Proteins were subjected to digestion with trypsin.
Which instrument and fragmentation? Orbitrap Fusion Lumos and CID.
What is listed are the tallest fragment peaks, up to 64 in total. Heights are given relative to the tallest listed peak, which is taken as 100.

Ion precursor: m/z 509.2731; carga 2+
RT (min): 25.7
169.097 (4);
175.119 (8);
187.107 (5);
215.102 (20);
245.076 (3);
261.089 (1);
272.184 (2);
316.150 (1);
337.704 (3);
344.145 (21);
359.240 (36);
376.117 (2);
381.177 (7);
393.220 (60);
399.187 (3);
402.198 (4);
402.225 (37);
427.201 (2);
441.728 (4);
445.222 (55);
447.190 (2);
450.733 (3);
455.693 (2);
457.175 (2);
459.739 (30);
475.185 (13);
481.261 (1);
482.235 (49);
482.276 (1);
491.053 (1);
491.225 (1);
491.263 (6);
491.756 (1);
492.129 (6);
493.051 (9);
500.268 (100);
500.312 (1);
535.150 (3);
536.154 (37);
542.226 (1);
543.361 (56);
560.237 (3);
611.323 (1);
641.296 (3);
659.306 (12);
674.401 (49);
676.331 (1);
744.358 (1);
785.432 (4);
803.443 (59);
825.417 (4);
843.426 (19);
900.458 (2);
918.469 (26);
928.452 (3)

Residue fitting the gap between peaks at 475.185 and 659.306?
The gap is 184.121, which matches lysine (K) with propionylation, residue mass 184.121.

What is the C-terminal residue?
Arginine, symbol R.

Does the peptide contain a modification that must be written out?
Yes, record propionylation on K5 and propionylation on K6.

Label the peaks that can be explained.
y1 +R: 175.119
y2 +K[+56.0262]: 359.240
y3 +K[+56.0262]: 543.361
y4 +M: 674.401
y4^2: 337.704
y5 +E: 803.443
y5^2: 402.225
y6 +D: 918.469
y6^2: 459.739
b2 +VD: 215.102
b3 +E: 344.145
b4 +M: 475.185
b5 +K[+56.0262]: 659.306
b6 +K[+56.0262]: 843.426
y5-H2O: 785.432
y5-H2O^2: 393.220
y6-H2O: 900.458
y6-H2O^2: 450.733
b4-H2O: 457.175
b5-H2O: 641.296
b6-H2O: 825.417
a2: 187.107
a3: 316.150
a4: 447.190
precursor-H2O^2: 500.268
internal DE: 245.076
internal EM: 261.089
internal DEM: 376.117
internal DEMK[+56.0262]: 560.237

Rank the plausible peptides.
VDEMK[+56.0262]K[+56.0262]R
Conf.: 0.90